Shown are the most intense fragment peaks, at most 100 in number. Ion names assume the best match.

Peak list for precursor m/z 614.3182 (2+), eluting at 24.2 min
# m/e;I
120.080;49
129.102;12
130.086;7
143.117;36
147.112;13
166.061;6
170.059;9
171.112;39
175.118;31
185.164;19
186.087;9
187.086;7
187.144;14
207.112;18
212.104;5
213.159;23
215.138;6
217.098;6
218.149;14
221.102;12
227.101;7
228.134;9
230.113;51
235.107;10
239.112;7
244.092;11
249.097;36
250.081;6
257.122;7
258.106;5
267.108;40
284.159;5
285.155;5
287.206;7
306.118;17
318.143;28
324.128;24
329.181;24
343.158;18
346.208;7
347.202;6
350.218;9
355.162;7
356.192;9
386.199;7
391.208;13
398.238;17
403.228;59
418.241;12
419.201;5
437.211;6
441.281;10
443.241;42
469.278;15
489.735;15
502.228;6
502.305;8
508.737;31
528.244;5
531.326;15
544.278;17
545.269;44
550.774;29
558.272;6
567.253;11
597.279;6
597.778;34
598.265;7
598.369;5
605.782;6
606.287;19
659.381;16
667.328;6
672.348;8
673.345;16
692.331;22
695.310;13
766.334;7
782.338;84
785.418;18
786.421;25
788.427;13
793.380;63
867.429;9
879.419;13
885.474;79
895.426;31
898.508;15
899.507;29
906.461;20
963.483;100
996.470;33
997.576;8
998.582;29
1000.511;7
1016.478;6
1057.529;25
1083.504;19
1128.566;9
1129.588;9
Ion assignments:
a2	143.117
b2	171.112
y1	175.118
b3	228.134
internal AGD	244.092
b4	343.158
y3	347.202
internal PEQ	355.162
y7-NH3++	386.199
y4	418.241
y8++	443.241
y5	531.326
y6	659.381
y7	788.427
b8-NH3	793.380
y8	885.474
y9	1000.511
y10	1057.529
y11	1128.566
Sequences that fit:
#1 VAGDPEQLATAR [0.99]
Elemental formula: C51H86N16O19; Monoisotopic mass: 1226.6255 Da; Mass error: -3.0 ppm; Backbone bonds with an ion: 10 of 11; Order not fixed by the main ion series: T10-A11

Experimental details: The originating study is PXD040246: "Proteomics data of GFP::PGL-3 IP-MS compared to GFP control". The sample material stems from Caenorhabditis elegans. The sample: material: embryos; treatment: heat stress (26 °C); extract: GFP-Trap immunoprecipitation. The peptides result from digestion with trypsin. The fragmentation method was HCD, and the measurements were made on Orbitrap Exploris 480.